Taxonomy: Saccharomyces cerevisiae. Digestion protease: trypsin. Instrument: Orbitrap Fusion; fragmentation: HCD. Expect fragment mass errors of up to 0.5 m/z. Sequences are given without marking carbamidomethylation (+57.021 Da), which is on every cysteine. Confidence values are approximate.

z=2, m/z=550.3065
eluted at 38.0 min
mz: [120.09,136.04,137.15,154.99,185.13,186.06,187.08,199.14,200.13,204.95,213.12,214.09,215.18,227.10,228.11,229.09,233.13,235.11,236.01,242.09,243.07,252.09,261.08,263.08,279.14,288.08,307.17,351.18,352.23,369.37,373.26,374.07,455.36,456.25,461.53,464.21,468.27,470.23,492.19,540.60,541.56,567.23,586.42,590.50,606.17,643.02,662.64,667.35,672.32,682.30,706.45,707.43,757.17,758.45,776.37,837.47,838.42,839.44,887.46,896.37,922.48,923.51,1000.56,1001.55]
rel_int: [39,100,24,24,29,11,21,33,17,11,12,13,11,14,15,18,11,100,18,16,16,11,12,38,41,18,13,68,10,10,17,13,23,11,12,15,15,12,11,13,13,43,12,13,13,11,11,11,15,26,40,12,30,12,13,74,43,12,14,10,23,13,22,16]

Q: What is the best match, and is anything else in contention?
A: {"VYMNQLPVK[+8.0142]": "confident"}

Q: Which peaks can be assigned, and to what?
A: {"136.04": "Y immonium", "154.99": "y1", "235.11": "a2", "263.08": "b2", "351.18": "y3", "352.23": "y3 13C", "464.21": "y4", "706.45": "y6", "707.43": "y6 13C", "837.47": "y7", "838.42": "y7 13C", "1000.56": "y8", "1001.55": "y8 13C"}

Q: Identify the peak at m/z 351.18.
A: m/z 351.18 is due to y3, that is, the last 3 residues (PVK), charge 1+.

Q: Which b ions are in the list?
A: b2.

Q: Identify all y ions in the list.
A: y1, y3, y4, y6, y7 and y8.

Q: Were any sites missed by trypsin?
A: There are none.